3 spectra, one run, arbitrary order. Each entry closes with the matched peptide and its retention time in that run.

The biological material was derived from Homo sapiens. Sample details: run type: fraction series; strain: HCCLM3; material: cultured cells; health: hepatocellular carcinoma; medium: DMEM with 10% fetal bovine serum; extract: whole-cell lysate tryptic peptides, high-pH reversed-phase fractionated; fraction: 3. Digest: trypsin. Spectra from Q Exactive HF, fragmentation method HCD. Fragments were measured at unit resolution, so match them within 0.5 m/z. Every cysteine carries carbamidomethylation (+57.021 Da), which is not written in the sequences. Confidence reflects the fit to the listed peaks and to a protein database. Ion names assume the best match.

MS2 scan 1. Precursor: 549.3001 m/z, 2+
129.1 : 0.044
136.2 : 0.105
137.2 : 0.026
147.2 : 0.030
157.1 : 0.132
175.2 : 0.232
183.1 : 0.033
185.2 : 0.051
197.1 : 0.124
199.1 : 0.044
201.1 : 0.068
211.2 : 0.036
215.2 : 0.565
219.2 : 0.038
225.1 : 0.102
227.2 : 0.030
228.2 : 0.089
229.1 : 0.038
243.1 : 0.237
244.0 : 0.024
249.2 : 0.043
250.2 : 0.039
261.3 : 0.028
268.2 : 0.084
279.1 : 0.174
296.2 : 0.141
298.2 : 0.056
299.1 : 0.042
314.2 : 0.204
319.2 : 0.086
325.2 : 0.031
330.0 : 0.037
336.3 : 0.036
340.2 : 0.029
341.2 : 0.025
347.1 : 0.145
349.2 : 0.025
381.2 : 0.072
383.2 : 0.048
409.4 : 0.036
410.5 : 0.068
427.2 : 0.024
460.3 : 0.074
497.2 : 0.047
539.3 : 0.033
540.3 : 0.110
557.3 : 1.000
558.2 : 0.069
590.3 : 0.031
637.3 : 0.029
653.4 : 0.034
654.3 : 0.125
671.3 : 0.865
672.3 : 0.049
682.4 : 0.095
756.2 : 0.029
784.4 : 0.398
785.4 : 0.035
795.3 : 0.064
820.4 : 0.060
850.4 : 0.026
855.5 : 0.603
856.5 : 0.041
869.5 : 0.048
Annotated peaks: [(175.2, "y1 +R"), (347.1, "y3 +GD"), (460.3, "y4 +L"), (557.3, "y5 +P"), (279.1, "y5 2+"), (671.3, "y6 +N"), (784.4, "y7 +I"), (855.5, "y8 +A"), (243.1, "b2 +EL"), (314.2, "b3 +A"), (427.2, "b4 +I"), (157.1, "y1-H2O"), (539.3, "y5-H2O"), (653.4, "y6-H2O"), (654.3, "y6-NH3"), (225.1, "b2-H2O"), (296.2, "b3-H2O"), (215.2, "a2"), (558.2, "y5 isotope"), (672.3, "y6 isotope"), (785.4, "y7 isotope"), (856.5, "y8 isotope")]
Top candidate: ELAINPLGDR (confidence 99%)
tR = 49.0 min

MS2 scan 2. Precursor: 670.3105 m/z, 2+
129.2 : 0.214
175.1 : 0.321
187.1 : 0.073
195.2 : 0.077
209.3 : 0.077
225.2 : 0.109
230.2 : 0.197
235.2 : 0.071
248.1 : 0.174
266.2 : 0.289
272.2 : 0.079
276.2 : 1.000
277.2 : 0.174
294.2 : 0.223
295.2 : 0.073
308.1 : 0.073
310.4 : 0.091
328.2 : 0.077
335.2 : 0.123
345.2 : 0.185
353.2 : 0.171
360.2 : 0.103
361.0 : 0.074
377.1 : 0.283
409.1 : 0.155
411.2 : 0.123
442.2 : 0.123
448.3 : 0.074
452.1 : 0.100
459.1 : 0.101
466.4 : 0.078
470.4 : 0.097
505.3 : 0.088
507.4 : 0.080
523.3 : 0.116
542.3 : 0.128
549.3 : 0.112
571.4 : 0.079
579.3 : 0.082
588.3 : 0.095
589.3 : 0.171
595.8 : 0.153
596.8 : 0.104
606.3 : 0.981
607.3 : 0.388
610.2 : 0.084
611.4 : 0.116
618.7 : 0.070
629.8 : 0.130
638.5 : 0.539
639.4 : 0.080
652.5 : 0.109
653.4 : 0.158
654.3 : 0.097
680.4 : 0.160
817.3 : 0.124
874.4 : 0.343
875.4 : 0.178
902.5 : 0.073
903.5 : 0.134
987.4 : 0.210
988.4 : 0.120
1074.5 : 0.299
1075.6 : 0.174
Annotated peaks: [(175.1, "y1 +R"), (276.2, "y2 +T"), (549.3, "y5 +SAD"), (680.4, "y6 +M"), (817.3, "y7 +H"), (874.4, "y8 +G"), (987.4, "y9 +L"), (1074.5, "y10 +S"), (606.3, "y11 2+ +H"), (129.2, "b2 +GA"), (266.2, "b3 +H"), (353.2, "b4 +S"), (466.4, "b5 +L"), (523.3, "b6 +G"), (248.1, "b3-H2O"), (335.2, "b4-H2O"), (448.3, "b5-H2O"), (505.3, "b6-H2O"), (875.4, "y8 isotope"), (988.4, "y9 isotope"), (1075.6, "y10 isotope")]
Top candidate: GAHSLGHMSADTR (confidence 99%)
tR = 14.4 min

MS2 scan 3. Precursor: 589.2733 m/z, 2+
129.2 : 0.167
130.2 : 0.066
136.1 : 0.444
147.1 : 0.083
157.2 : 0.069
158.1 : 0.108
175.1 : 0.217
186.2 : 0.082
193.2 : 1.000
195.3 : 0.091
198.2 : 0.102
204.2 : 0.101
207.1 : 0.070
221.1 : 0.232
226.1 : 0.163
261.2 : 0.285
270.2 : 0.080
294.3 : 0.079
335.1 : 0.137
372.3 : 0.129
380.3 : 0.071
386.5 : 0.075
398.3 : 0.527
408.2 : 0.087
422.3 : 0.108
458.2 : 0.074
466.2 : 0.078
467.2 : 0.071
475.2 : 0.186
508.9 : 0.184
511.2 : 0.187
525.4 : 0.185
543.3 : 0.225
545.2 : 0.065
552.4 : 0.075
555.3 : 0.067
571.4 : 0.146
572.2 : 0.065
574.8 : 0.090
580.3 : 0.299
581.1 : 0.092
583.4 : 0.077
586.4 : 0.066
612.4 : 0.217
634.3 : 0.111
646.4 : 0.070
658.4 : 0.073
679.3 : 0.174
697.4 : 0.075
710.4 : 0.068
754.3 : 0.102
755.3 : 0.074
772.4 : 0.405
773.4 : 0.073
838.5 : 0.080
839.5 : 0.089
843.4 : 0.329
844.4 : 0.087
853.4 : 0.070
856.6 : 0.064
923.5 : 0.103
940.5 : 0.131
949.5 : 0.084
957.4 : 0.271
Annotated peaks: [(147.1, "y1 +K"), (204.2, "y2 +G"), (261.2, "y3 +G"), (398.3, "y4 +H"), (511.2, "y5 +L"), (612.4, "y6 +T"), (772.4, "y7 +C"), (843.4, "y8 +A"), (422.3, "y8 2+"), (221.1, "b2 +GY"), (335.1, "b3 +N"), (129.2, "y1-H2O"), (186.2, "y2-H2O"), (380.3, "y4-H2O"), (754.3, "y7-H2O"), (940.5, "y9-NH3"), (193.2, "a2"), (957.4, "y9 or b9-NH3"), (580.3, "p-H2O 2+"), (136.1, "Imm-Y"), (773.4, "y7 isotope"), (844.4, "y8 isotope")]
Top candidate: GYNACTLHGGK (confidence 99%)
tR = 16.2 min